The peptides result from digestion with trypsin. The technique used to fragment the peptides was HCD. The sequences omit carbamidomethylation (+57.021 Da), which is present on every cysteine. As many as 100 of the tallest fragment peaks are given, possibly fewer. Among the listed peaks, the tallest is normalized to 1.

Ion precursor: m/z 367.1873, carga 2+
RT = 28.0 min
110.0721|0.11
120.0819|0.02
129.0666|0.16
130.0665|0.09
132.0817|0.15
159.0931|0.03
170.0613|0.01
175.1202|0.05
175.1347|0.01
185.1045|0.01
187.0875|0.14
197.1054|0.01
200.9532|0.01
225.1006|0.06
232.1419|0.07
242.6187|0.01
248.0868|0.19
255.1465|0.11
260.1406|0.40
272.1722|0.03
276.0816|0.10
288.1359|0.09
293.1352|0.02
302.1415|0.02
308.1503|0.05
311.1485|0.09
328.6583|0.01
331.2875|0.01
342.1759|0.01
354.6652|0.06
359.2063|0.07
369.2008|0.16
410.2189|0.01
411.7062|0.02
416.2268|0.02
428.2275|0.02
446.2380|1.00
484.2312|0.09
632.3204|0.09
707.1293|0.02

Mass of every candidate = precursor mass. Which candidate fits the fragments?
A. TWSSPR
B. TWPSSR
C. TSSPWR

A fits best. The counts of b and y ions that match are 6 for A, 4 for B and 2 for C.

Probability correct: 99%
Assignments: y4+ 446.2380; a2+ 260.1406; y2-NH3+ 255.1465; y5+ 632.3204; b2+ 288.1359; y3+ 359.2063; y5-NH3++ 308.1503; y1+ 175.1202; imm(W) 159.0931; y2+ 272.1722; y4-H2O+ 428.2275; y3-NH3+ 342.1759